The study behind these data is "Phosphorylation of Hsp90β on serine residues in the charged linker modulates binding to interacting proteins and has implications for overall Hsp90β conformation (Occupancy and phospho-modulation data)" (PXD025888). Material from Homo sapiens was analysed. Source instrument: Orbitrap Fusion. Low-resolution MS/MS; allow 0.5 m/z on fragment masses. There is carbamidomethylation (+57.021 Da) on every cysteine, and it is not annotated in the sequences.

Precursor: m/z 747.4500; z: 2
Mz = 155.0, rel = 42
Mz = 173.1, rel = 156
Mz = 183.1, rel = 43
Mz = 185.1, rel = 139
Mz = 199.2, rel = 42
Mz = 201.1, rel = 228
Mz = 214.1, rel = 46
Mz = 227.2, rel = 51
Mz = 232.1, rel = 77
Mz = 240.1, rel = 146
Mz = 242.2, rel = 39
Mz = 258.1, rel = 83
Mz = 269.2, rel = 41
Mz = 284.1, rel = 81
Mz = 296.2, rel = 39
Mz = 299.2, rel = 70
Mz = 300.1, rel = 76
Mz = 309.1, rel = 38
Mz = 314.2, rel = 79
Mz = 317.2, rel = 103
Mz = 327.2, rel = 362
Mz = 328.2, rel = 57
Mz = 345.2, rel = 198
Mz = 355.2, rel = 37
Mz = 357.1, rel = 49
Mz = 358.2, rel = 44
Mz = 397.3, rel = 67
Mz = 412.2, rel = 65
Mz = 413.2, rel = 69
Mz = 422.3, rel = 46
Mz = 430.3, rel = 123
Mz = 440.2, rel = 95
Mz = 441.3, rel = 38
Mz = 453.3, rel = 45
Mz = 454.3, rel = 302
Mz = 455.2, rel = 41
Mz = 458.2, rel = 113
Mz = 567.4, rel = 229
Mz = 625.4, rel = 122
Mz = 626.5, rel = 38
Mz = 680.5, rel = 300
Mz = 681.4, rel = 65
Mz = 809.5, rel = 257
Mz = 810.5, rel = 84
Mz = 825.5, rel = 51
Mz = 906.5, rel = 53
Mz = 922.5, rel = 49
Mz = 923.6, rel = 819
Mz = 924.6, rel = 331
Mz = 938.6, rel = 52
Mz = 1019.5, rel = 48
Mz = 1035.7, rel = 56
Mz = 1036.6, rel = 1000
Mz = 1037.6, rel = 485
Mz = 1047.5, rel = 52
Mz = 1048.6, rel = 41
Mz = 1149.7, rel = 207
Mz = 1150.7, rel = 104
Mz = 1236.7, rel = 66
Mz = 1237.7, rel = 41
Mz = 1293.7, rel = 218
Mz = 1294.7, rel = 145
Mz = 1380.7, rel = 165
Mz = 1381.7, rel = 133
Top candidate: ISGSILNELIGLVR[+10.0083] (very strong, 99%)
Modified residues: a heavy SILAC label on R14
Molecular formula: C60[13C]6H118N14[15N]4O20
Theoretical neutral mass: 1492.8852 Da
Error: +0.1 ppm
Taxon: Homo sapiens
Observed mass: 1492.885 Da
Order not shown by the fragments: none
Fragment assignments: a2 = 173.1; b2-H2O = 183.1; y1 = 185.1; b2 = 201.1; b3-H2O = 240.1; b3 = 258.1; y2 = 284.1; a4 = 317.2; b4-H2O = 327.2; b4 = 345.2; y3 = 397.3; a5 = 430.3; b5-H2O = 440.2; y4 = 454.3; y4 M+1 = 455.2; b5 = 458.2; y5 = 567.4; y6 = 680.5; y6 M+1 = 681.4; y7 = 809.5; y7 M+1 = 810.5; y8-NH3 = 906.5; y8 = 923.6; y8 M+1 = 924.6; y9-NH3 = 1019.5; y9 = 1036.6; y9 M+1 = 1037.6; y10 = 1149.7; y10 M+1 = 1150.7; y11 = 1236.7; y11 M+1 = 1237.7; y12 = 1293.7; y12 M+1 = 1294.7; y13 = 1380.7; y13 M+1 = 1381.7